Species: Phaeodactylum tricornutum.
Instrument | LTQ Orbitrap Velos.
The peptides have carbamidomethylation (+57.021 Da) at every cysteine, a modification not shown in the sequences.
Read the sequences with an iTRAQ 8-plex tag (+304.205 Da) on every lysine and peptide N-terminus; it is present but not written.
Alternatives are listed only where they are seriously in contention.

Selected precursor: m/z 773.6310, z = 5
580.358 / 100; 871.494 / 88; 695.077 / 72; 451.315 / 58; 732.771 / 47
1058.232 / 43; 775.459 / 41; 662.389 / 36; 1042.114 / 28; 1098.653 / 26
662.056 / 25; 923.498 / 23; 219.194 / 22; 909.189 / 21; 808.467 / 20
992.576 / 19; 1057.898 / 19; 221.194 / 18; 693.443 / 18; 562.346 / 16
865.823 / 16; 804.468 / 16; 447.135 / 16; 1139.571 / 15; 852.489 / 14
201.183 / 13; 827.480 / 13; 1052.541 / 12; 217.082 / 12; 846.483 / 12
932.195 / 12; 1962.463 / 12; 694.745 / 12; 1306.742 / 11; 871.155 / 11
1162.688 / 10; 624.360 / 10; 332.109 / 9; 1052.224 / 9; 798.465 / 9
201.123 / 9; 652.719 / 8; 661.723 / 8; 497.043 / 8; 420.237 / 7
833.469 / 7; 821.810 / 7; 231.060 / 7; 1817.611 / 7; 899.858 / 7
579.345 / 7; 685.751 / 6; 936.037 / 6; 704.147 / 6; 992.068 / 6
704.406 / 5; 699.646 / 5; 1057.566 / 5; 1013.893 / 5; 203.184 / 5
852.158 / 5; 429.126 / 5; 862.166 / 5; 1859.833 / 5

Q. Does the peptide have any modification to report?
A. No, none.

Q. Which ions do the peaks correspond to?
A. 580.36 y2, 871.49 b17³⁺, 695.08 b11³⁺, 451.32 y1, 732.77 b12³⁺, 1058.23 b22³⁺ iso1, 775.46 b13³⁺, 662.39 b10³⁺ iso1, 1042.11 b11²⁺, 1098.65 b12²⁺, 662.06 b10³⁺, 923.50 y5, 909.19 b18³⁺, 808.47 y4, 992.58 b10²⁺, 1057.90 b22³⁺, 693.44 y3, 562.35 y2-H2O, 804.47 b14³⁺, 447.14 int. SEDD, 1139.57 y7, 852.49 b16³⁺, 1052.54 y6, 217.08 int. SE, 1306.74 b17²⁺, 1162.69 b13²⁺, 624.36 b9³⁺, 332.11 int. SED, 201.12 int. LS, 420.24 b1, 231.06 int. DD, 936.04 b9²⁺

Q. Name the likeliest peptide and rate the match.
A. DKGTGKEQNIVIQSSGGLSEDDIEK
Estimated probability: 99%

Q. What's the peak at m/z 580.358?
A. You are looking at y2 at m/z 580.358, which corresponds to the last 2 residues (EK), charge 1+.

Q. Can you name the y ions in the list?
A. y1, y2, y3, y4, y5, y6 and y7.